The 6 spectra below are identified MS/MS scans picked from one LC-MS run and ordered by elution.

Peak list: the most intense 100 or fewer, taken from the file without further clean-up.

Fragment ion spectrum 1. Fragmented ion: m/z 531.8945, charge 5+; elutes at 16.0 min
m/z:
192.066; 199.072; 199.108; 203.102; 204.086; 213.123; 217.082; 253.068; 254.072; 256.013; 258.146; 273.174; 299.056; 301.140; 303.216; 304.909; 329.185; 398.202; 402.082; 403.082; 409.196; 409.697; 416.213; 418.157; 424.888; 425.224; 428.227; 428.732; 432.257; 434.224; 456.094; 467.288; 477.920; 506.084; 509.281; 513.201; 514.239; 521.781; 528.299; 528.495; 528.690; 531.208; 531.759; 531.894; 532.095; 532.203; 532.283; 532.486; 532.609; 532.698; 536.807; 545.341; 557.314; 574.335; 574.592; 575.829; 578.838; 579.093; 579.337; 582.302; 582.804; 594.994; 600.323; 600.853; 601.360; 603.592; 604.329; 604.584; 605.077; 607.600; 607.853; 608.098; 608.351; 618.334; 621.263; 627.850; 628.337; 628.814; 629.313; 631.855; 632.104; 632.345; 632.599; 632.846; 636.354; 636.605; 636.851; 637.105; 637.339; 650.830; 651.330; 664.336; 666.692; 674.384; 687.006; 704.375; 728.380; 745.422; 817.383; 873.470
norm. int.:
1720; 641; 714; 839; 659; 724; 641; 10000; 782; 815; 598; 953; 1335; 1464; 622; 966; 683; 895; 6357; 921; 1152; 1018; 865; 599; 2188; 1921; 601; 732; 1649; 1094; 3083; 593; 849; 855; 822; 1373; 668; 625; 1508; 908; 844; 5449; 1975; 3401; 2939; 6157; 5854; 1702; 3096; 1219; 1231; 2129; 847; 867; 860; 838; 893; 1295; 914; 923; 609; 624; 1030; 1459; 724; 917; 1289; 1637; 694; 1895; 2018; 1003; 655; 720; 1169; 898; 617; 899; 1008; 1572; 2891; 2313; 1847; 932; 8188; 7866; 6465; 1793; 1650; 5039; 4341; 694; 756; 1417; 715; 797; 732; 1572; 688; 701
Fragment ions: 273.174 is y4^2+, 303.216 is y2, 329.185 is y5-17^2+, 428.732 is y7-17^2+, 432.257 is y3, 434.224 is b7-18^2+, 467.288 is y12^3+, 509.281 is y21^5+, 528.299 is parent-18^5+, 528.495 is parent-17^5+, 531.894 is parent^5+, 532.095 is parent^5+ iso1, 536.807 is y9^2+, 545.341 is y4, 594.994 is b15^3+, 600.853 is y10^2+, 601.360 is y10^2+ iso1, 628.814 is b10^2+, 629.313 is b10^2+ iso1, 664.336 is b11^2+, 674.384 is y5, 704.375 is b18^3+, 728.380 is b12^2+, 745.422 is y6, 873.470 is y7
Possible sequences:
1. (+42.01)-ADDEKKRLEEAKKAKQAEIERK: confident
Theoretical neutral mass: 2654.4351 Da; Order taken from the database: D2-E10, A14-K15, R21-K22

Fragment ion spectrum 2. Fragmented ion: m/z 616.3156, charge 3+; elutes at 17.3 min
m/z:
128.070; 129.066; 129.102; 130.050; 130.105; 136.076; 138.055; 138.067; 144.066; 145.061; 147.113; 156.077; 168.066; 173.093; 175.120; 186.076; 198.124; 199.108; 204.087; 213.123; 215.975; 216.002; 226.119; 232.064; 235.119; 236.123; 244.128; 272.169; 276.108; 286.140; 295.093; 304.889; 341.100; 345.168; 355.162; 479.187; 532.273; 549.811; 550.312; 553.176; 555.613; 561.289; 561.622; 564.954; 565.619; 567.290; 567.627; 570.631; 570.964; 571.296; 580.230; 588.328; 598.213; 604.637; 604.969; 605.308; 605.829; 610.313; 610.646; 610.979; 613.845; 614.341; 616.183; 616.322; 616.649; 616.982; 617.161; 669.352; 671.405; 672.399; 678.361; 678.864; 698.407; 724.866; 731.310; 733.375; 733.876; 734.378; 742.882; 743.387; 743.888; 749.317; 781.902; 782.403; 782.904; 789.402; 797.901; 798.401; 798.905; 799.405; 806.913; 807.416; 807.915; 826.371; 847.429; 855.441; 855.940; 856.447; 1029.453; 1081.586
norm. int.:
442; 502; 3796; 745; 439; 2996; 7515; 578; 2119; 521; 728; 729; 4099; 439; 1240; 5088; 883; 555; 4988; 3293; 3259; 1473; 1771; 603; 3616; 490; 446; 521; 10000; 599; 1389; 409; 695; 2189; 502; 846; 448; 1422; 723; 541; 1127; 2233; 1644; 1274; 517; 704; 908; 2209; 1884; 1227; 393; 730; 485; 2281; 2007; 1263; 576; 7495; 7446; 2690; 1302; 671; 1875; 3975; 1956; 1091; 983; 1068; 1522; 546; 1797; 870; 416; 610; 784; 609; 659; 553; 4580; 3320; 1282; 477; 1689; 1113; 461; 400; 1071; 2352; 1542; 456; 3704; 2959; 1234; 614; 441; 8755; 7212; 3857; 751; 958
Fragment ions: 235.119 is b2, 236.123 is b2 iso1, 345.168 is b3-18, 355.162 is int PQE, 549.811 is y9^2+, 550.312 is y9^2+ iso1, 570.631 is y14^3+, 570.964 is y14^3+ iso1, 571.296 is y14^3+ iso2, 610.313 is parent-18^3+, 610.646 is parent-18^3+ iso1, 610.979 is parent-18^3+ iso2, 613.845 is y10^2+, 669.352 is y11-18^2+, 671.405 is y5-17, 678.361 is y11^2+, 678.864 is y11^2+ iso1, 731.310 is b6-18, 733.876 is y12-18^2+, 734.378 is y12-18^2+ iso1, 742.882 is y12^2+, 743.387 is y12^2+ iso1, 743.888 is y12^2+ iso2, 749.317 is b6, 797.901 is y13-18^2+, 798.401 is y13-17^2+, 798.905 is y13-17^2+ iso1, 799.405 is y13-17^2+ iso2, 806.913 is y13^2+, 807.416 is y13^2+ iso1, 807.915 is y13^2+ iso2, 855.441 is y14^2+, 855.940 is y14^2+ iso1, 856.447 is y14^2+ iso2, 1081.586 is y9-17
Possible sequences:
1. HPQEEQPQGQPIRRF: fairly confident
Theoretical neutral mass: 1845.9234 Da; Order taken from the database: P7-F15

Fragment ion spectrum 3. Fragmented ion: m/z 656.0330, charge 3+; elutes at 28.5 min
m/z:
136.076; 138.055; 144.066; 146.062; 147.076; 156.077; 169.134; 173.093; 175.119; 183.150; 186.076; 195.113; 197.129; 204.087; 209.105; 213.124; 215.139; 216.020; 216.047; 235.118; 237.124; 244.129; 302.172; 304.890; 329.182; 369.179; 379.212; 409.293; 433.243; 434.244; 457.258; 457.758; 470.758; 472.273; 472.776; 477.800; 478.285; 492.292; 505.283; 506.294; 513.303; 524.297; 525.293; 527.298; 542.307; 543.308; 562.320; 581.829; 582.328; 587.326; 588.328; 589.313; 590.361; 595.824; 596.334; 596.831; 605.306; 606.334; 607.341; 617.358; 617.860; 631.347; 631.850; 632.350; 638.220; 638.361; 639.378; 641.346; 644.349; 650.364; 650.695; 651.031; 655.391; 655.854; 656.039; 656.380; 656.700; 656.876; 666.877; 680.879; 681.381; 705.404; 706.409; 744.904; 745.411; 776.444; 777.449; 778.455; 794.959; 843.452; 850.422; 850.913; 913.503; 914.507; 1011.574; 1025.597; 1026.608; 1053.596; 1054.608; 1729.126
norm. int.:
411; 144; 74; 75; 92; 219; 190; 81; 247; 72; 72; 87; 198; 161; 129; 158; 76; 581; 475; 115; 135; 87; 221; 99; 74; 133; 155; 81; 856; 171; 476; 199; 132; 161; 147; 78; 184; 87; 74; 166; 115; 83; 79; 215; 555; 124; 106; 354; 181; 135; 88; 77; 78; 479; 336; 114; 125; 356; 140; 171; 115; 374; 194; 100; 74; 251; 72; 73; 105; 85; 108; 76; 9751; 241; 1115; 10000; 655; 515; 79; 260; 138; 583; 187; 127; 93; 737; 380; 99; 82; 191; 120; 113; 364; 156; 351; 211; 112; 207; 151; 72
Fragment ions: 146.062 is a1, 175.119 is y1, 379.212 is y3, 457.258 is y8^2+, 457.758 is y8^2+ iso1, 470.758 is b7^2+, 478.285 is y4, 505.283 is y9-17^2+, 527.298 is b8^2+, 562.320 is y10^2+, 587.326 is b9-17^2+, 589.313 is y5-17, 595.824 is b9^2+, 606.334 is y5, 607.341 is y5 iso1, 631.347 is b10^2+, 631.850 is b10^2+ iso1, 632.350 is b10^2+ iso2, 650.364 is parent-17^3+, 650.695 is parent-17^3+ iso1, 651.031 is parent-17^3+ iso2, 680.879 is b11^2+, 681.381 is b11^2+ iso1, 705.404 is y6, 706.409 is y6 iso1, 744.904 is b12^2+, 745.411 is b12^2+ iso1, 776.444 is y7, 777.449 is y7 iso1, 778.455 is y7 iso2, 843.452 is b6, 913.503 is y8, 914.507 is y8 iso1, 1025.597 is a8, 1026.608 is a8 iso1, 1053.596 is b8
Possible sequences:
1. (+42.01)-MQKRKEPIHAVQVFGR: confident
Theoretical neutral mass: 1965.0731 Da; Order taken from the database: M1-E6, F14-G15

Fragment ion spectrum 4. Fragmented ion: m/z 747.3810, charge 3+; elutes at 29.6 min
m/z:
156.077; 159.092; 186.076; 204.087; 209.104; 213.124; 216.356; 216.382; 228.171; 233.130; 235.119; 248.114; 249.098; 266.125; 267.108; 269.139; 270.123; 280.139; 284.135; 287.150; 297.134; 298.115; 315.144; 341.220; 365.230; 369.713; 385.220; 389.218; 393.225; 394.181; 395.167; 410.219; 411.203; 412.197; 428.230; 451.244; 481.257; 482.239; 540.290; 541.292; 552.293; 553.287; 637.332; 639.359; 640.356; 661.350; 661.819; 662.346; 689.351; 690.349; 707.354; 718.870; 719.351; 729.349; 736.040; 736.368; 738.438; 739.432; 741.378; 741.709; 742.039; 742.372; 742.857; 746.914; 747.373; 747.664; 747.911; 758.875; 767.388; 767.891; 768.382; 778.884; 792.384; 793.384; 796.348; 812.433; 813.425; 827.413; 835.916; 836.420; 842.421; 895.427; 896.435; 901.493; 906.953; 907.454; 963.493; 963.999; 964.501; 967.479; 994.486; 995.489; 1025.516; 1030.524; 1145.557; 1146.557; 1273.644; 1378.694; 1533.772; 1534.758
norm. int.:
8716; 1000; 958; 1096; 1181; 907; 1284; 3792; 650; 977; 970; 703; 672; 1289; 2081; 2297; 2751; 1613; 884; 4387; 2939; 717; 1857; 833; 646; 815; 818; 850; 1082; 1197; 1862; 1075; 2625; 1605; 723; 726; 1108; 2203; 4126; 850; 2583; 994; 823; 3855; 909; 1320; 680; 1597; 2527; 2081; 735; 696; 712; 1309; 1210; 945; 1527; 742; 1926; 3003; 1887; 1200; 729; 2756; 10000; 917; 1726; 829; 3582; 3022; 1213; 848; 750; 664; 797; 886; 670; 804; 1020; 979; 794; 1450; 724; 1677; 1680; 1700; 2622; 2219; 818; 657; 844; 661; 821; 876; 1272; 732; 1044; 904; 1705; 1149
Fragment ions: 156.077 is y1, 159.092 is imm(W), 209.104 is int AH, 228.171 is int VK, 235.119 is int HP, 266.125 is y2-18, 267.108 is y2-17, 280.139 is int AAH, 284.135 is y2, 287.150 is a2, 297.134 is b2-18, 298.115 is b2-17, 315.144 is b2, 369.713 is y6^2+, 385.220 is int KQQ, 389.218 is int PYK, 393.225 is int IAAH, 394.181 is y3-18, 395.167 is y3-17, 410.219 is b3-18, 411.203 is b3-17, 412.197 is y3, 428.230 is b3, 451.244 is y7^2+, 481.257 is b4-18, 482.239 is b4-17, 540.290 is y4, 541.292 is y4 iso1, 552.293 is b5-18, 553.287 is b5-17, 637.332 is y10^2+, 639.359 is y5, 661.819 is b11-17^2+, 689.351 is b6-18, 690.349 is b6-18 iso1, 707.354 is b6, 718.870 is y11^2+, 738.438 is y6, 741.378 is parent-18^3+, 741.709 is parent-17^3+, 742.039 is parent-17^3+ iso1, 742.372 is parent-17^3+ iso2, 742.857 is b12-18^2+, 758.875 is y12-17^2+, 767.388 is y12^2+, 767.891 is y12^2+ iso1, 792.384 is b13-18^2+, 796.348 is int PYKDEY, 827.413 is y13-17^2+, 835.916 is y13^2+, 836.420 is y13^2+ iso1, 842.421 is b14-17^2+, 901.493 is y7, 906.953 is y15^2+, 907.454 is y15^2+ iso1, 963.493 is y16^2+, 963.999 is y16^2+ iso1, 964.501 is y16^2+ iso2, 967.479 is b8, 1030.524 is y8, 1145.557 is y9, 1146.557 is y9 iso1, 1273.644 is y10, 1533.772 is y12
Possible sequences:
1. QWIAAHPYKDEYVVKQQH: confident
Theoretical neutral mass: 2239.1174 Da; Order taken from the database: Q1-W2

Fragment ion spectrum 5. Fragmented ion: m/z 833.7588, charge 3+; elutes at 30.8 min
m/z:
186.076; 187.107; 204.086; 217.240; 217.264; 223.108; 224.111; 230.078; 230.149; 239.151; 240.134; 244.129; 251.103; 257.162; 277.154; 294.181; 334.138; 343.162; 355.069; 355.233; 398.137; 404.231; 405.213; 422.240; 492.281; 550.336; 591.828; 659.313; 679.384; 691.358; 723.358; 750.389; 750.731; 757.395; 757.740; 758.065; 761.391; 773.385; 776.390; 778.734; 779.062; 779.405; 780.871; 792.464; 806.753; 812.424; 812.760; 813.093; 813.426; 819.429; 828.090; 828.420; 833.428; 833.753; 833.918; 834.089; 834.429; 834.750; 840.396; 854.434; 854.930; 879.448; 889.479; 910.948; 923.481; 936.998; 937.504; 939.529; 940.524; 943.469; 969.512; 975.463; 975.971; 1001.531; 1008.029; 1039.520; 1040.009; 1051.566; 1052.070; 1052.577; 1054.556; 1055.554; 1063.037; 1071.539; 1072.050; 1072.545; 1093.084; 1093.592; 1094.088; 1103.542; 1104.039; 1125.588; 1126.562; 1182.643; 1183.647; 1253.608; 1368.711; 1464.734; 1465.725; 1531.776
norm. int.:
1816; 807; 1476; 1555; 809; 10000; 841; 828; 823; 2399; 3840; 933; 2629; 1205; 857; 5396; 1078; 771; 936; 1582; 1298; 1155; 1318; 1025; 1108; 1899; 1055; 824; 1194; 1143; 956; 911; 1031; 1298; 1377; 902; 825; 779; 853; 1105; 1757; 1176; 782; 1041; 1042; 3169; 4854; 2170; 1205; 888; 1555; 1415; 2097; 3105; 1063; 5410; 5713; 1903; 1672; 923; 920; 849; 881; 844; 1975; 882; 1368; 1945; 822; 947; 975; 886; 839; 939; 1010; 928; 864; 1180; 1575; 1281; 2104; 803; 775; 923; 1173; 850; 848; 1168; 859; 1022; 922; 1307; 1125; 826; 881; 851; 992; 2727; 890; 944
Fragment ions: 223.108 is a2, 224.111 is a2 iso1, 230.149 is int TK, 244.129 is int DK, 251.103 is b2, 257.162 is int KQ, 277.154 is y2-17, 294.181 is y2, 334.138 is b3-64, 398.137 is b3, 404.231 is y3-18, 405.213 is y3-17, 422.240 is y3, 550.336 is y4, 591.828 is y9^2+, 659.313 is b11^2+, 679.384 is y5, 723.358 is b12^2+, 750.389 is y18^3+, 750.731 is y18^3+ iso1, 757.395 is y12-18^2+, 776.390 is b7-64, 780.871 is b13^2+, 792.464 is y6, 812.424 is parent-64^3+, 812.760 is parent-64^3+ iso1, 813.093 is parent-64^3+ iso2, 813.426 is parent-64^3+ iso3, 828.090 is parent-17^3+, 828.420 is parent-17^3+ iso1, 833.753 is parent^3+, 834.089 is parent^3+ iso1, 834.429 is parent^3+ iso2, 840.396 is b7, 910.948 is b15^2+, 936.998 is y15^2+, 937.504 is y15^2+ iso1, 939.529 is y7, 940.524 is y7 iso1, 975.463 is b16^2+, 975.971 is b16^2+ iso1, 1039.520 is b17^2+, 1051.566 is y17^2+, 1052.070 is y17^2+ iso1, 1052.577 is y17^2+ iso2, 1054.556 is y8, 1055.554 is y8 iso1, 1103.542 is b18^2+, 1104.039 is b18^2+ iso1, 1182.643 is y9, 1183.647 is y9 iso1, 1253.608 is b11-64, 1368.711 is y11, 1531.776 is y12
Possible sequences:
1. SYM(+15.99)TKNVKYADKDFLEKQKF: confident
Theoretical neutral mass: 2498.2515 Da; Order taken from the database: S1-Y2, T4-K5, N6-V7, A10-D11, K19-F20

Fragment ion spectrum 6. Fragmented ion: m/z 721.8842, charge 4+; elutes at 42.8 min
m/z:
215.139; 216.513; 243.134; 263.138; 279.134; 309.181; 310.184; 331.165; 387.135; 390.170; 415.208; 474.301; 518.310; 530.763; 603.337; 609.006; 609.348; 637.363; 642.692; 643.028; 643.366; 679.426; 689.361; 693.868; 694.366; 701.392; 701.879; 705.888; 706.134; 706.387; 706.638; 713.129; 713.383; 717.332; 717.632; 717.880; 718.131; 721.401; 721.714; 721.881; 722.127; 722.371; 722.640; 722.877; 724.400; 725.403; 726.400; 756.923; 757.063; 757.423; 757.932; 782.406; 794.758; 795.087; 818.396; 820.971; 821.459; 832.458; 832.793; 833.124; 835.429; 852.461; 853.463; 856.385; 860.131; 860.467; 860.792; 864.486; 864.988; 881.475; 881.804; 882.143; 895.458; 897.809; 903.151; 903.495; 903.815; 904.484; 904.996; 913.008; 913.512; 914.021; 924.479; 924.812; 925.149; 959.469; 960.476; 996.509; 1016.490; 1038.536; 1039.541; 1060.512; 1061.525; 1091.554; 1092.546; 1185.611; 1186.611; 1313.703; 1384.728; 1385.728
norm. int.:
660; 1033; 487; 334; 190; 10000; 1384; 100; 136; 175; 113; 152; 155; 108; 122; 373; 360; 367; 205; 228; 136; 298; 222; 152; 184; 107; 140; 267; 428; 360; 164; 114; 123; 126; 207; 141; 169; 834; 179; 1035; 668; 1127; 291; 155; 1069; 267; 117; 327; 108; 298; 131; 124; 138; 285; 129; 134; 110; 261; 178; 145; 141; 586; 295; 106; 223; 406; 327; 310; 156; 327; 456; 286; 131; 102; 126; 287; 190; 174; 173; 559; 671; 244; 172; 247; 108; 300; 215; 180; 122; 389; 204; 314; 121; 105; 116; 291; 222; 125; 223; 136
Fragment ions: 215.139 is a2, 243.134 is b2, 390.170 is b3, 474.301 is y4, 530.763 is b9^2+, 609.006 is y15^3+, 637.363 is y5, 642.692 is y16^3+, 643.028 is y16^3+ iso1, 643.366 is y16^3+ iso2, 705.888 is parent-64^4+, 706.134 is parent-64^4+ iso1, 706.387 is y6-18, 717.632 is parent-17^4+, 717.880 is parent-17^4+ iso1, 718.131 is parent-17^4+ iso2, 721.881 is parent^4+, 722.127 is parent^4+ iso1, 724.400 is y6, 725.403 is y6 iso1, 726.400 is y6 iso2, 756.923 is y12^2+, 757.423 is y12^2+ iso1, 757.932 is y12^2+ iso2, 794.758 is y20^3+, 795.087 is y20^3+ iso1, 820.971 is y13^2+, 832.458 is y21^3+, 832.793 is y21^3+ iso1, 833.124 is y21^3+ iso2, 835.429 is y7-17, 852.461 is y7, 853.463 is y7 iso1, 864.486 is y14^2+, 864.988 is y14^2+ iso1, 881.475 is y22^3+, 881.804 is y22^3+ iso1, 882.143 is y22^3+ iso2, 904.484 is y15-17^2+, 913.008 is y15^2+, 913.512 is y15^2+ iso1, 914.021 is y15^2+ iso2, 924.479 is y23^3+, 924.812 is y23^3+ iso1, 925.149 is y23^3+ iso2, 959.469 is b8, 960.476 is b8 iso1, 996.509 is b9-64, 1038.536 is y8, 1039.541 is y8 iso1, 1060.512 is b9, 1061.525 is b9 iso1, 1185.611 is y9, 1186.611 is y9 iso1, 1313.703 is y10, 1384.728 is y11, 1385.728 is y11 iso1
Possible sequences:
1. LEM(+15.99)IGRNETPSKKAKFWQSYVRSL: confident
Theoretical neutral mass: 2883.5065 Da; Order taken from the database: G5-E8, V21-L24

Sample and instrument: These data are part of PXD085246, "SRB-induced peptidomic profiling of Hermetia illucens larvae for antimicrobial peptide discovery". The sample originates from Hermetia illucens. The study looks for antimicrobial peptides that black soldier fly larvae make when challenged with the sulfate-reducing bacterium Desulfovibrio vulgaris. Fifth-instar larvae injected with D. vulgaris were compared with untreated control larvae by peptidomics, and upregulated peptides were screened as antimicrobial candidates. Whole larvae collected 24 h after injection were ground in liquid nitrogen and lysed in 8 M urea with protease inhibitor, sonicated and centrifuged; peptides were collected by ultrafiltration and analysed by EASY-nLC 1200 nanoLC-MS/MS on a Q Exactive HF-X. The sample: material: whole larvae; time: fifth-instar larvae, 24 h after challenge; treatment: untreated control; extract: 8 M urea lysate, ultrafiltration filtrate (peptides). Protease treatment was omitted before the peptides were measured. Tandem mass spectra were obtained on Q Exactive HF-X by means of HCD fragmentation.